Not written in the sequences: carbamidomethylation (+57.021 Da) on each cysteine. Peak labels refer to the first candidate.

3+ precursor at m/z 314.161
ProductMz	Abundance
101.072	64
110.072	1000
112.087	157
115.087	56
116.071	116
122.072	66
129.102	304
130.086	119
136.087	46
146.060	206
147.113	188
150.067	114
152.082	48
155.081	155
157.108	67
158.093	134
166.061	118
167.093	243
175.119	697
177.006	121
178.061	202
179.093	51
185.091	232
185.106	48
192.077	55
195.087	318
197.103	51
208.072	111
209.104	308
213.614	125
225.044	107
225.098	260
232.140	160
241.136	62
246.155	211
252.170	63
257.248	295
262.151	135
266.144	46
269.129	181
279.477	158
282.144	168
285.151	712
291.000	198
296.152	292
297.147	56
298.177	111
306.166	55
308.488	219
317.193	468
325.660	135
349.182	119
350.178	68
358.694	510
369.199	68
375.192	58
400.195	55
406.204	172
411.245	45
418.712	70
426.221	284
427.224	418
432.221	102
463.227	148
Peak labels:
| m/z | ion |
|---|---|
| 175.119 | y(1) +R |
| 246.155 | y(2) +A |
| 317.193 | y(3) +A |
| 432.221 | y(4) +D |
| 358.694 | y(6)++ +RQ |
| 427.224 | y(7)++ +H |
| 285.151 | y(7)+++ |
| 225.098 | b(2) +SH |
| 157.108 | y(1)-H2O |
| 158.093 | y(1)-NH3 |
| 350.178 | y(6)-NH3++ |
| 418.712 | y(7)-NH3++ |
| 197.103 | a(2) |
| 308.488 | parent-NH3+++ |
| 400.195 | internal RQD |
| 101.072 | immonium Q |
| 110.072 | immonium H |
| 112.087 | immonium R-NH3 |
Putative peptide: SHRQDAAR, probability 99%
PTMs: none
Matched intensity: 45%
Source protein: High mobility group protein 20A (HMG20A, Q9NP66)
Position in protein: 191-198

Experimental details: Sample source (organism): Homo sapiens. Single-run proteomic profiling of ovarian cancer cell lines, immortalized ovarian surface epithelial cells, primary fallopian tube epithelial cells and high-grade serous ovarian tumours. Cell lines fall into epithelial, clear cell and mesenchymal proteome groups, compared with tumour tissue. Experimental condition: material: cell line; strain: A2780CP70. The proteins underwent trypsin digestion. These are HCD spectra.